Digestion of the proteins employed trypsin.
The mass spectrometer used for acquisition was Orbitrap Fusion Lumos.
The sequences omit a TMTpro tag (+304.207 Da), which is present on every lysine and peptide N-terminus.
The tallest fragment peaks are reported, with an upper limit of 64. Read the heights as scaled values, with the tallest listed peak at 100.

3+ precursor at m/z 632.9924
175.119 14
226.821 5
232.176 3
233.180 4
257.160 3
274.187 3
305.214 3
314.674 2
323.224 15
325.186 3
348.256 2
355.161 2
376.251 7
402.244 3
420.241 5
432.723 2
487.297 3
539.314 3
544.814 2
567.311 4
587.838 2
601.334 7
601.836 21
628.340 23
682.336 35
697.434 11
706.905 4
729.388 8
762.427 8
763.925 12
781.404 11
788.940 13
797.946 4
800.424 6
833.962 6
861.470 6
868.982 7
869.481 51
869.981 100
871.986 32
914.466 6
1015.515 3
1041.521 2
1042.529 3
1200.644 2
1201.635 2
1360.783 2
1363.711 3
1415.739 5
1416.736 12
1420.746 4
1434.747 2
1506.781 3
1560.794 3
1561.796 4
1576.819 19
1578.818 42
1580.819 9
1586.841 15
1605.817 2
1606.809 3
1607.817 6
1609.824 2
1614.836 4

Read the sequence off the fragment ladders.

The 3+ precursor ion, m/z 632.9924, has neutral mass 1895.955 Da.

y series (read from the C-terminus; start 19.018, water plus a proton):
y1 175.119: +156.101 = R
y2 274.187: +99.068 = V
y3 402.244: +128.057 = Q
y5 628.340: +226.096 = possibly E + P
y6 729.388: +101.048 = T
y7 800.424: +71.036 = A
y8 914.466: +114.042 = N
y9 1015.515: +101.049 = T
End of the y ladder to MH+: 881.45 = a gap that this step does not resolve

b series, N-terminal residue first, counted from a proton (1.007):
b1 420.241: +419.234 = D with the terminal +304.21
b2 567.311: +147.070 = F
b3 682.336: +115.025 = D
b4 781.404: +99.068 = V

Between the cleavages of b 781.404 and y 1015.515, by the precursor mass: 101.05 = T

So far the sequence reads DFDVTTNAT<226.096>QVR, with masses in place of the unread parts.

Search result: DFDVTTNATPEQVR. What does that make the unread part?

- PE: calculated 226.095, observed 226.096
Calculated mass 1895.955 Da; observed 1895.955 Da.

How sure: near certain, 99%
Annotated peaks:
* 175.119 = y1
* 257.160 = y2-NH3
* 274.187 = y2
* 305.214 = whole tag
* 314.674 = y5²⁺
* 355.161 = internal PEQ
* 402.244 = y3
* 420.241 = b1
* 539.314 = a2
* 567.311 = b2
* 628.340 = y5
* 682.336 = b3
* 729.388 = y6
* 781.404 = b4
* 800.424 = y7
* 914.466 = y8
* 1015.515 = y9